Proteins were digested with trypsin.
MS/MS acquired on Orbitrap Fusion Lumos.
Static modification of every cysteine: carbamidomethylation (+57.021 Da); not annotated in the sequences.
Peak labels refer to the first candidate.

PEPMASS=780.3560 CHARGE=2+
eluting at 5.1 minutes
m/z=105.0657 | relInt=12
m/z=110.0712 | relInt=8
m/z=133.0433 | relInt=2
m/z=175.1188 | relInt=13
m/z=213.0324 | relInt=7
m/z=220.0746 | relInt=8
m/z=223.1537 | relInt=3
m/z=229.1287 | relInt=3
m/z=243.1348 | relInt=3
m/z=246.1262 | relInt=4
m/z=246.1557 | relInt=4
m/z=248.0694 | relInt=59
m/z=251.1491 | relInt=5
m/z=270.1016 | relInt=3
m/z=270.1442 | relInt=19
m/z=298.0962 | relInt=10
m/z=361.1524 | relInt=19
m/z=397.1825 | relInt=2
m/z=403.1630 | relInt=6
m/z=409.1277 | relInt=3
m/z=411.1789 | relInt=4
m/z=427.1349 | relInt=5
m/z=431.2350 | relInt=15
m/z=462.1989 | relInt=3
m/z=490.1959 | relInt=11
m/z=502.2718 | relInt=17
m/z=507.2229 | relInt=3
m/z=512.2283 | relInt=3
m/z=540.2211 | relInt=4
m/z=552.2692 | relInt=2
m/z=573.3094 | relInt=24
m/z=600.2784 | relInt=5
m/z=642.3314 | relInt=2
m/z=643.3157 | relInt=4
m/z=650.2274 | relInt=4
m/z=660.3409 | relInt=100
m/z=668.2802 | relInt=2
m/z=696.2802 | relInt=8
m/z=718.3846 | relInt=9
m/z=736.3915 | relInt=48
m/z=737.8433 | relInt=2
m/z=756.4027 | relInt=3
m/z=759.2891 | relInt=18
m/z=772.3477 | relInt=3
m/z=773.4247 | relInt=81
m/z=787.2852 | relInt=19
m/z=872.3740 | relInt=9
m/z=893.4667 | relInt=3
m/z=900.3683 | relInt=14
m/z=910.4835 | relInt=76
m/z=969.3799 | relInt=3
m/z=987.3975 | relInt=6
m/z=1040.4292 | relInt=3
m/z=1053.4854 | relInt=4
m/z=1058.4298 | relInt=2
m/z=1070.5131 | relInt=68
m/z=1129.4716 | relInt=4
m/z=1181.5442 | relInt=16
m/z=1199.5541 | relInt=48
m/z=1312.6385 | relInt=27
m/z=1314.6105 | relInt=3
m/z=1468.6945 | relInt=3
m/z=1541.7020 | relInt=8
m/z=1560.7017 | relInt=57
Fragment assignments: imm. H (110.0712); imm. C(cam) (133.0433); y1 (175.1188); a2 (220.0746); HL-CO internal (223.1537); y2-NH3 (229.1287); IE internal (243.1348); y2 (246.1557); b2 (248.0694); HL internal (251.1491); CH-CO internal (270.1016); CH internal (298.0962); b3 (361.1524); CIE internal (403.1630); CHL internal (411.1789); y4 (431.2350); a4 (462.1989); b4 (490.1959); y5 (502.2718); IECH internal (540.2211); y6 (573.3094); y11^2 (600.2784); y7-H2O (642.3314); y7-NH3 (643.3157); b5 (650.2274); y7 (660.3409); y8-NH3 (756.4027); a6 (759.2891); y8 (773.4247); b6 (787.2852); a7 (872.3740); b7 (900.3683); y9 (910.4835); b8 (987.3975); b9-H2O (1040.4292); y10-NH3 (1053.4854); b9 (1058.4298); y10 (1070.5131); b10 (1129.4716); y11-H2O (1181.5442); y11 (1199.5541); y12 (1312.6385)
Peptide: SCIECHLSAAGQAR - 0.99
Monoisotopic mass: 1558.6980 Da
Precursor error: -0.4 ppm
Share of listed intensity explained: 78%
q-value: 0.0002
Stretches of unproven order: S1-C2, G11-Q12